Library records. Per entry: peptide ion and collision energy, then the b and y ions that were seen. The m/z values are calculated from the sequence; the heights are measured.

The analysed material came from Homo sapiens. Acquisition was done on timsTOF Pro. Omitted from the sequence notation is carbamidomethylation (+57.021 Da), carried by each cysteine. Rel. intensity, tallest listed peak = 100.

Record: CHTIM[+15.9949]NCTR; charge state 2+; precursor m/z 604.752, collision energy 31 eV
m=298.097 i=88 (b2)
m=399.145 i=77 (b3)
m=550.240 i=62 (y4)
m=697.276 i=66 (y5)
m=810.360 i=52 (y6)
m=911.407 i=100 (y7)

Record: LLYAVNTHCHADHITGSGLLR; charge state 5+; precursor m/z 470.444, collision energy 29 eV
m=288.203 i=46 (y2)
m=401.287 i=35 (y3)
m=458.309 i=54 (y4)
m=545.341 i=58 (y5)
m=602.362 i=36 (y6)
m=605.295 i=33 (b10++)
m=703.410 i=100 (y7)
m=816.494 i=55 (y8)
m=953.553 i=32 (y9)
m=1068.580 i=31 (y10)
m=1276.676 i=23 (y12)

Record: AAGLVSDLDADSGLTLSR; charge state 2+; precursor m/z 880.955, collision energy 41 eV
m=313.187 i=67 (b4)
m=375.235 i=59 (y3)
m=412.255 i=43 (b5)
m=476.283 i=84 (y4)
m=499.287 i=38 (b6)
m=589.367 i=20 (y5)
m=614.314 i=43 (b7)
m=646.388 i=30 (y6)
m=727.398 i=24 (b8)
m=733.420 i=100 (y7)
m=842.425 i=32 (b9)
m=848.447 i=38 (y8)
m=913.463 i=28 (b10)
m=919.484 i=85 (y9)
m=1028.490 i=23 (b11)
m=1034.511 i=57 (y10)
m=1115.521 i=11 (b12)
m=1147.595 i=34 (y11)
m=1262.622 i=39 (y12)
m=1285.627 i=33 (b14)
m=1349.654 i=44 (y13)
m=1448.723 i=39 (y14)
m=1561.807 i=35 (y15)
m=1618.828 i=10 (y16)

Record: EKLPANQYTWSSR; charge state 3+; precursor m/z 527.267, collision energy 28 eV
m=349.183 i=100 (y3)
m=371.229 i=46 (b3)
m=468.282 i=77 (b4)
m=535.262 i=41 (y4)
m=539.319 i=26 (b5)
m=605.286 i=45 (y10++)
m=636.310 i=55 (y5)
m=653.362 i=57 (b6)
m=781.420 i=22 (b7)
m=799.373 i=59 (y6)
m=927.432 i=11 (y7)
m=944.484 i=34 (b8)
m=1041.475 i=17 (y8)
m=1045.531 i=31 (b9)

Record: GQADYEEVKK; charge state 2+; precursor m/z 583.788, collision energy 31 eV
m=372.151 i=50 (b4)
m=374.276 i=57 (y3)
m=503.319 i=82 (y4)
m=535.215 i=58 (b5)
m=632.361 i=44 (y5)
m=795.425 i=29 (y6)
m=910.452 i=100 (y7)
m=981.489 i=50 (y8)

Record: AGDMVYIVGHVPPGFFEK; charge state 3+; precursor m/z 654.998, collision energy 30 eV
m=423.224 i=78 (y3)
m=627.314 i=51 (y5)
m=745.396 i=100 (y13++)
m=794.930 i=70 (y14++)
m=821.419 i=65 (y7)
m=849.417 i=75 (b8)
m=946.474 i=83 (y17++)
m=1213.636 i=50 (y11)

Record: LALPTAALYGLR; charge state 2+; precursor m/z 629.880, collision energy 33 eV
m=298.213 i=27 (b3)
m=508.288 i=39 (y4)
m=621.372 i=25 (y5)
m=692.409 i=36 (y6)
m=763.446 i=44 (y7)
m=864.494 i=69 (y8)
m=961.547 i=100 (y9)

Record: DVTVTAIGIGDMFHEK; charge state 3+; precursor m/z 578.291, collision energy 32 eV
m=215.103 i=32 (b2)
m=276.155 i=15 (y2)
m=413.214 i=24 (y3)
m=415.219 i=30 (b4)
m=432.189 i=52 (y7++)
m=516.266 i=30 (b5)
m=560.283 i=25 (y4)
m=573.784 i=34 (y10++)
m=609.303 i=52 (y11++)
m=659.827 i=53 (y12++)
m=691.323 i=28 (y5)
m=759.885 i=48 (y14++)
m=806.350 i=19 (y6)
m=863.372 i=69 (y7)
m=976.456 i=35 (y8)
m=1033.477 i=100 (y9)
m=1146.561 i=26 (y10)
m=1217.598 i=15 (y11)
m=1318.646 i=28 (y12)
m=1320.650 i=26 (b13)

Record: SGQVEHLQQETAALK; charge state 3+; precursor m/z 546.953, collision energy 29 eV
m=273.119 i=59 (b3)
m=331.234 i=27 (y3)
m=402.271 i=26 (y4)
m=444.743 i=55 (y8++)
m=501.230 i=11 (b5)
m=503.319 i=38 (y5)
m=569.814 i=100 (y10++)
m=619.294 i=12 (b11++)
m=632.361 i=40 (y6)
m=634.336 i=31 (y11++)
m=638.289 i=30 (b6)
m=683.870 i=54 (y12++)
m=747.899 i=41 (y13++)
m=760.420 i=35 (y7)
m=776.410 i=65 (y14++)
m=879.432 i=34 (b8)
m=888.479 i=47 (y8)
m=1001.563 i=22 (y9)
m=1007.490 i=28 (b9)
m=1136.533 i=40 (b10)
m=1138.621 i=31 (y10)
m=1267.664 i=14 (y11)

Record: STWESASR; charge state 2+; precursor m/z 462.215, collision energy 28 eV
m=333.188 i=100 (y3)
m=420.220 i=18 (y4)
m=549.263 i=51 (y5)
m=735.342 i=37 (y6)
m=836.390 i=36 (y7)

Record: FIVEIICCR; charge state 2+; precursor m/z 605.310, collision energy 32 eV
m=602.355 i=50 (b5)
m=608.264 i=40 (y4)
m=721.348 i=82 (y5)
m=850.391 i=49 (y6)
m=875.470 i=100 (b7)
m=949.459 i=80 (y7)
m=1062.543 i=61 (y8)

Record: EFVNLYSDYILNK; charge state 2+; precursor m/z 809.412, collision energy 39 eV
m=261.156 i=100 (y2)
m=277.118 i=41 (b2)
m=374.240 i=57 (y3)
m=376.187 i=73 (b3)
m=490.230 i=67 (b4)
m=603.314 i=58 (b5)
m=650.387 i=55 (y5)
m=765.414 i=51 (y6)
m=766.377 i=45 (b6)
m=852.446 i=58 (y7)
m=1015.509 i=93 (y8)
m=1128.594 i=97 (y9)
m=1242.636 i=70 (y10)
m=1244.583 i=38 (b10)
m=1341.705 i=54 (y11)
m=1357.667 i=26 (b11)

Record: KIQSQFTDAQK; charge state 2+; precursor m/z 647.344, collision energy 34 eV
m=346.208 i=51 (y3)
m=457.277 i=62 (b4)
m=461.235 i=32 (y4)
m=585.336 i=81 (b5)
m=709.352 i=61 (y6)
m=837.410 i=100 (y7)
m=924.442 i=30 (y8)
m=948.479 i=51 (b8)
m=1052.501 i=42 (y9)
m=1165.585 i=40 (y10)